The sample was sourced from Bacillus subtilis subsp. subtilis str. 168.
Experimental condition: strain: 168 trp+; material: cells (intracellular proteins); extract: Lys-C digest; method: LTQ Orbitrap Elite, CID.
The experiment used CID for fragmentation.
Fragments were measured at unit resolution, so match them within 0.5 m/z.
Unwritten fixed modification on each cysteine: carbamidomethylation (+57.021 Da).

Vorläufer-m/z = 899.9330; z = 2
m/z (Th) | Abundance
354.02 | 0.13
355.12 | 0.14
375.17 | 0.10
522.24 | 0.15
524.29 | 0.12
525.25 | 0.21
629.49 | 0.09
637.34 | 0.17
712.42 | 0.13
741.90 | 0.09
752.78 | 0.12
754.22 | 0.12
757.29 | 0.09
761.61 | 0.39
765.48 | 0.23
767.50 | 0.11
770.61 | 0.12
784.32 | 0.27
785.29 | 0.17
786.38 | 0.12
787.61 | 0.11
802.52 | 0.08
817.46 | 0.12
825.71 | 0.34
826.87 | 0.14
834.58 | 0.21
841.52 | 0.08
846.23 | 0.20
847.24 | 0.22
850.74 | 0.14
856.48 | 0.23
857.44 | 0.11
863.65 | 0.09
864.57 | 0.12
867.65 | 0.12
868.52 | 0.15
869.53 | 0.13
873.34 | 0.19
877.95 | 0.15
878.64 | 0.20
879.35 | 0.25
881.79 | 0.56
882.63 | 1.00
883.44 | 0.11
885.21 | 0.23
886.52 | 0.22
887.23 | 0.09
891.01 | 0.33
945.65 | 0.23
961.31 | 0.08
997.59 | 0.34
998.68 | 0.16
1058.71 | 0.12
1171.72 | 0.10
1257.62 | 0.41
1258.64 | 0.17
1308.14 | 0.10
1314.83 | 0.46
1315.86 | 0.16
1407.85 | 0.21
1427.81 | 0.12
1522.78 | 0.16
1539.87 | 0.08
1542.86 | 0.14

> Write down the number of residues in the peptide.
16 residues long.

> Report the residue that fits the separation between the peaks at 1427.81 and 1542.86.
The two peaks differ by 115.05; this matches aspartate (D), residue mass 115.03.

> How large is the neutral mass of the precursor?
From (m/z − 1.00728) × 2 we get 1797.851 Da.

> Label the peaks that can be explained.
b3-NH3 355.12, y3 375.17, b5-H2O 524.29, b5-NH3 525.25, y11²⁺ 629.49, y6 712.42, b14-H2O²⁺ 761.61, b14²⁺ 770.61, b7-H2O 784.32, b7 802.52, b8-NH3 886.52, p-H2O²⁺ 891.01, y9 997.59, y9 13C 998.68, y11 1257.62, y11 13C 1258.64, y12 1314.83, y12 13C 1315.86, y13 1427.81, b14-NH3 1522.78, b14 1539.87, y14 1542.86

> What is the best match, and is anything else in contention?
1. QQDLGPYTPSHTVDQL, probability 0.99

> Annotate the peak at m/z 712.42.
That's y6 at m/z 712.42, in other words the last 6 residues (HTVDQL), charge 1+.

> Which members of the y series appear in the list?
y3, y6, y9, y11, y12, y13 and y14.

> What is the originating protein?
Serine-protein kinase RsbW (rsbW, P17904), residues 95 to 110.